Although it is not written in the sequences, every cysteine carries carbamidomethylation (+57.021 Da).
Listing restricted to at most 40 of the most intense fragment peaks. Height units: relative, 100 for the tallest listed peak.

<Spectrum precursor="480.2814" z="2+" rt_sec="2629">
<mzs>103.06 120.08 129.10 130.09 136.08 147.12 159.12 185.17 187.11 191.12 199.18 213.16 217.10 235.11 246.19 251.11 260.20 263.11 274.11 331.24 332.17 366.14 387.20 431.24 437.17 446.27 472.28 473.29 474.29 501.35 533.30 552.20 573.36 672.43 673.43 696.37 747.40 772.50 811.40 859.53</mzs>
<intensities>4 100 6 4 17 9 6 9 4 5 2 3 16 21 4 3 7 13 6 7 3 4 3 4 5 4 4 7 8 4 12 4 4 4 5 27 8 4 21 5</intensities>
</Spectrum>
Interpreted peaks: y1 (147.12) | y2 (246.19) | y4 (474.29) | y5 (573.36) | b4 (387.20) | y1-H2O (129.10) | y1-NH3 (130.09) | b7-H2O (696.37)
Proposed sequence: GEVTVVEVK
Confidence in the match: very low, 30%
Competing matches: LVIN[+0.9840]SLGDK (very low, 5%)
More than one peptide fits the precursor and some of the fragments.
Precursor neutral mass: 958.548 Da

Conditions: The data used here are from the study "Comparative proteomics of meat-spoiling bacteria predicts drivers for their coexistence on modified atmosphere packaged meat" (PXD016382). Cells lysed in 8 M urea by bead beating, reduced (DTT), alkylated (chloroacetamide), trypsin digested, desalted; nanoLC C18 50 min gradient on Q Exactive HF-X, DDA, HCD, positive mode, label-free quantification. The sample: material: bacterial cells; medium: meat simulation medium; time: exponential growth phase. Cleavage enzyme: trypsin. MS instrument: Q Exactive HF-X | fragmentation: HCD.